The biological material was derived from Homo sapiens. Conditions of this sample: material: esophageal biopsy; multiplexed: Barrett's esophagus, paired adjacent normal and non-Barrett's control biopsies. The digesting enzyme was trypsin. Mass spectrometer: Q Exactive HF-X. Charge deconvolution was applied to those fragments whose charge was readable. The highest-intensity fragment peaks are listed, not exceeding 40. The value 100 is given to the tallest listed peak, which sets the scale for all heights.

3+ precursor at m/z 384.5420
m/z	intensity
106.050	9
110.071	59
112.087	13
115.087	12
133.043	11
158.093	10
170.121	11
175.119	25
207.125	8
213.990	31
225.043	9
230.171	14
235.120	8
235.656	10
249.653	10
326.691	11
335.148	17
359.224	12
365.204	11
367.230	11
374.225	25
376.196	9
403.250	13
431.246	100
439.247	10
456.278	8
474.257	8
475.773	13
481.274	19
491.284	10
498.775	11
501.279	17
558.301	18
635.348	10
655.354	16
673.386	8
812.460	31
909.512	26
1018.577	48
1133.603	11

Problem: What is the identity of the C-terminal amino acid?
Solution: Residue: serine (S).

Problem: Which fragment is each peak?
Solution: y1 106.050; immonium H 110.071; immonium R-NH3 112.087; cleaved tag 230.171; b2 374.225; a3 403.250; b3 431.246; b6 812.460; b7 909.512

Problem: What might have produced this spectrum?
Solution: [TMT6plex]-GSGPQRPHS
Est. probability: 95%

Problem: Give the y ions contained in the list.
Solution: y1.

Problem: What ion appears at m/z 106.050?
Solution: m/z: 106.050 | Ion: y1 | Description: the last residue (S), charge 1+

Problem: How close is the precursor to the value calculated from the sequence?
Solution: Computed m/z 384.5421, giving -0.4 ppm error.

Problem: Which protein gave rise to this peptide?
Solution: Serine/threonine-protein kinase MRCK gamma (CDC42BPG, Q6DT37), residues 1474 to 1482.